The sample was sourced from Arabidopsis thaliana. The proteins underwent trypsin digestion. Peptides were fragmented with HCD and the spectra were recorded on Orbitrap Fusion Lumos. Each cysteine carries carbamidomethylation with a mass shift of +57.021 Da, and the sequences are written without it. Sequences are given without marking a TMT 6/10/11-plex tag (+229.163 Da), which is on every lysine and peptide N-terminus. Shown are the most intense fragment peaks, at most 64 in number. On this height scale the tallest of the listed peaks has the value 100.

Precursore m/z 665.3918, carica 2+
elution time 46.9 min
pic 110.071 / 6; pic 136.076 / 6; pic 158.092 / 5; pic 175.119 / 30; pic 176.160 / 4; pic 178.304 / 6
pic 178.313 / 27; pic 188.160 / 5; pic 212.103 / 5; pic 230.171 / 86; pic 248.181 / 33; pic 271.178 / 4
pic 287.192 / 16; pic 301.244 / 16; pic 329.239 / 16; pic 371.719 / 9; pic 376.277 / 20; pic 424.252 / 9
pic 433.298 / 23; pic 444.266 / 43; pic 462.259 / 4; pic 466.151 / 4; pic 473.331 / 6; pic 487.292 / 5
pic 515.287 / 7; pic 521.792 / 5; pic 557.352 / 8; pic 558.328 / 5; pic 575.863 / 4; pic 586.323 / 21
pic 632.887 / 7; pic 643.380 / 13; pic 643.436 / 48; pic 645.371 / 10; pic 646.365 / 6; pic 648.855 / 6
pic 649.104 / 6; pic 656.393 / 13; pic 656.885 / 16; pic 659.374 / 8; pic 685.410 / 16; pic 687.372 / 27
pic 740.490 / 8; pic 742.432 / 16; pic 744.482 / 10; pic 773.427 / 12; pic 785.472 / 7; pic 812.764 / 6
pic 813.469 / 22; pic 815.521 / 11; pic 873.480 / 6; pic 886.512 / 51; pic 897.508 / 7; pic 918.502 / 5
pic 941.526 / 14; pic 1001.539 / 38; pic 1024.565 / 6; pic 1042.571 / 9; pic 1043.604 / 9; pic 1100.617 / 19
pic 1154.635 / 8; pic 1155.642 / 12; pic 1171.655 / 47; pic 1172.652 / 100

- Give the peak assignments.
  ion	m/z
y1 +R	175.119
y6	645.371
y7 +Q	773.427
y8 +I	886.512
y9 +D	1001.539
b1 +V	329.239
b2 +D	444.266
b3 +I	557.352
b4 +Q	685.410
b5 +G	742.432
b6 +A	813.469
b7 +Q	941.526
b8 +T	1042.571
y1-NH3	158.092
y2-NH3	271.178
b8-H2O	1024.565
a1	301.244
a6	785.472
tag ion	230.171

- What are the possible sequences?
    VDIQGAQTLR	very strong, 99%
Probably mixed in: GPMATPIGK, 2+, precursor 665.40. Ions: y1 376.277, y2 433.298, b3 515.287, b4 586.323, y4 643.436, b5 687.372, y5 744.482, y6 815.521, b7 897.508